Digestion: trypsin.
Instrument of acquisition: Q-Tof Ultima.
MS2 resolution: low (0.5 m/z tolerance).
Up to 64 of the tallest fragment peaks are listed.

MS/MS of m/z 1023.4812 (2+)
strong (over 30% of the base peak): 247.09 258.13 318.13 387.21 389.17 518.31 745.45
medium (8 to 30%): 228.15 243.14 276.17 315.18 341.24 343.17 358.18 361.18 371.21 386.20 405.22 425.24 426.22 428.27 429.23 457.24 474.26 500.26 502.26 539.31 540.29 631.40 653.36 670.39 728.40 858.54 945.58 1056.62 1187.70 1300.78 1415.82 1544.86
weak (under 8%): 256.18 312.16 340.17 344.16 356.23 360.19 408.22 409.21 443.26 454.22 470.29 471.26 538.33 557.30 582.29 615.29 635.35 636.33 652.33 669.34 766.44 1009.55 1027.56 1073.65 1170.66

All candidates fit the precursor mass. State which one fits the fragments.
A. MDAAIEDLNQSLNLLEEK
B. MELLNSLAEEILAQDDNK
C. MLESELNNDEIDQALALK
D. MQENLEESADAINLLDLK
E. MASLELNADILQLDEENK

The answer is MDAAIEDLNQSLNLLEEK, option A. A count of matched b and y ions gives 16 for A, 0 for B, 2 for C, 2 for D and 1 for E.

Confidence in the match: 99%
Peaks accounted for: 318.13 b3, 389.17 b4, 247.09 b2, 258.13 y2-18, 387.21 y3-18, 745.45 y6, 518.31 y4, 945.58 y8, 631.40 y5 or b6, 361.18 a4, 371.21 b4-18, 276.17 y2, 1187.70 y10, 405.22 y3, 858.54 y7, 500.26 y4-18, 728.40 y6-17 or b7-18, 1544.86 y13, 474.26 a5, 1415.82 y12, 502.26 b5, 1056.62 y9-17, 1300.78 y11, 1073.65 y9